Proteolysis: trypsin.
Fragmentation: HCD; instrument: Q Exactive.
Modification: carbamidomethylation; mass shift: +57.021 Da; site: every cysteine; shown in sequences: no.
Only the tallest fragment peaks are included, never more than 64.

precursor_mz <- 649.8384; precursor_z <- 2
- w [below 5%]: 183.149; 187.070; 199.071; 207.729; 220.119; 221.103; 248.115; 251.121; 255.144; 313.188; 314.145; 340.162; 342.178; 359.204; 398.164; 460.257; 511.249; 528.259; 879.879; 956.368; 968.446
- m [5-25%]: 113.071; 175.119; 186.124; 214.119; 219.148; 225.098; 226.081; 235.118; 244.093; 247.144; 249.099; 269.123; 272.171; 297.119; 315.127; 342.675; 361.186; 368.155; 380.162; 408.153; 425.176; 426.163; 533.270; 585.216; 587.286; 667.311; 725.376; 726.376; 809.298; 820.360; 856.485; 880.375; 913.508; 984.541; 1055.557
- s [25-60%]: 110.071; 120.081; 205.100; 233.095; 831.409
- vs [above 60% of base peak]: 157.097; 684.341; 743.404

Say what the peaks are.
175.119 is y1 +R, 533.270 is y5, 743.404 is y7 +PL, 856.485 is y8 +I, 913.508 is y9 +G, 984.541 is y10 +A, 244.093 is b2 +EN, 315.127 is b3 +A, 726.376 is y7-NH3, 226.081 is b2-H2O, 297.119 is b3-H2O, 368.155 is b4-H2O, 425.176 is b5-H2O, 426.163 is b5-NH3, 313.188 is int(AAGI), 314.145 is int(NAAG)

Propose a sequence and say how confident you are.
ENAAGIPLSAAER
Est. probability: 0.99

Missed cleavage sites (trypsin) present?
No site was missed.